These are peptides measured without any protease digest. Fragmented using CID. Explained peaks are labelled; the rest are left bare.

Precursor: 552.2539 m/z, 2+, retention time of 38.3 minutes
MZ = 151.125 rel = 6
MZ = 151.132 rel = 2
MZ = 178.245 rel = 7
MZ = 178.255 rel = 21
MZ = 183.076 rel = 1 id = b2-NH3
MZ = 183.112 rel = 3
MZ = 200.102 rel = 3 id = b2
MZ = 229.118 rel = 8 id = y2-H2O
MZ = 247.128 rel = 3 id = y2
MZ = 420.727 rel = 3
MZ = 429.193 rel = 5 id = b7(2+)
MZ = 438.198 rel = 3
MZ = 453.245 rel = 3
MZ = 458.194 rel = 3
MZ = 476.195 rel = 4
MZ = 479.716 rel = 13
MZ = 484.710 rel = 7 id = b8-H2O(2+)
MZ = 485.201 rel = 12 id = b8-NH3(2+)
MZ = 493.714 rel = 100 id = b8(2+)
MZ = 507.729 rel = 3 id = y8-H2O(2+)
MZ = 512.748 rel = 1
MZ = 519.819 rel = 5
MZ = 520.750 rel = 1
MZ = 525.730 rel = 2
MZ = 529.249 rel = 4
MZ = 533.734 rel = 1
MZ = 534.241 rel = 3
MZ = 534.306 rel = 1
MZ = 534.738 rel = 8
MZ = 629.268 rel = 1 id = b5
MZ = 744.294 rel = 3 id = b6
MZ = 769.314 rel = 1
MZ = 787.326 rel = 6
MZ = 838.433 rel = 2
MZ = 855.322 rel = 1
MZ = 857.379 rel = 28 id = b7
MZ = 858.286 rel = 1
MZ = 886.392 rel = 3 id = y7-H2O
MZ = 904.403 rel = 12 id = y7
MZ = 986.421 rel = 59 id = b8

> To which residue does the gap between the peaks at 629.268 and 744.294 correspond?
The gap amounts to 115.026; the matching residue is aspartate (D) at residue mass 115.027.

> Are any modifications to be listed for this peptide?
None.

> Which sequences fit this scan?
AQYEHDLEV
Confidence: 0.99

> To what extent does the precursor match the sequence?
Calc. m/z 552.2538, error +0.1 ppm.

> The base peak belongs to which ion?
m/z 493.714 is labelled b8(2+), which refers to the first 8 residues (AQYEHDLE), charge 2+.